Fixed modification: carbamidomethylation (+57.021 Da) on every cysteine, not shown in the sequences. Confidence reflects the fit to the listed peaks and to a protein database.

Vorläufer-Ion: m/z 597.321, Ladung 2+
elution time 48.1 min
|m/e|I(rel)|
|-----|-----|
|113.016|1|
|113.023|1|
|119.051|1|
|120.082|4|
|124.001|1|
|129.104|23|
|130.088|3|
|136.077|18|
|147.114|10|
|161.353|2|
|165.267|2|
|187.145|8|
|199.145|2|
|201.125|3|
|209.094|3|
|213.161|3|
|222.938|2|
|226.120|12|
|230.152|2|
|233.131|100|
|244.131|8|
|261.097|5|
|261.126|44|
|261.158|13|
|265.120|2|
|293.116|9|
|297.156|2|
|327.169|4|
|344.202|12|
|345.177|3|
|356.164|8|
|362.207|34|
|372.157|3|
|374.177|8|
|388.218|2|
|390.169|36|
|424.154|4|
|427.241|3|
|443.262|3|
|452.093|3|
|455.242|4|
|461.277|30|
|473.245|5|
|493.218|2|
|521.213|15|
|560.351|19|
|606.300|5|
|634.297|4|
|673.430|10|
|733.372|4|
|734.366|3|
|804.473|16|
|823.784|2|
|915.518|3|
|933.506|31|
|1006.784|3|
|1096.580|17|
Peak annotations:
129.104  y1-H2O
130.088  y1-NH3
136.077  Imm-Y
147.114  y1
199.145  int. VV
201.125  int. VT
213.161  int. LV
233.131  a2
244.131  y2-NH3
261.126  b2
261.158  y2
265.120  int. YE-CO
293.116  int. YE
344.202  int. MLV
345.177  y3-NH3
356.164  int. EML-H2O
362.207  y3
372.157  b3-H2O
374.177  int. EML
390.169  b3
424.154  int. YEM
443.262  y4-H2O
461.277  y4
473.245  int. EMLV
493.218  a4
521.213  b4
560.351  y5
606.300  a5
634.297  b5
673.430  y6
733.372  b6
804.473  y7
1096.580  y9
Sequence: PYEMLVVTNK, 99%
Modified residues: none | Monoisotopic mass: 1192.6162 Da | Matched intensity: 82% | Bond coverage: 9 of 9 | Taxon: Homo sapiens | Neutral mass: 1192.627 Da | Order not fixed by the main ion series: none

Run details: Sample: Homo sapiens. Fragmentation type: HCD.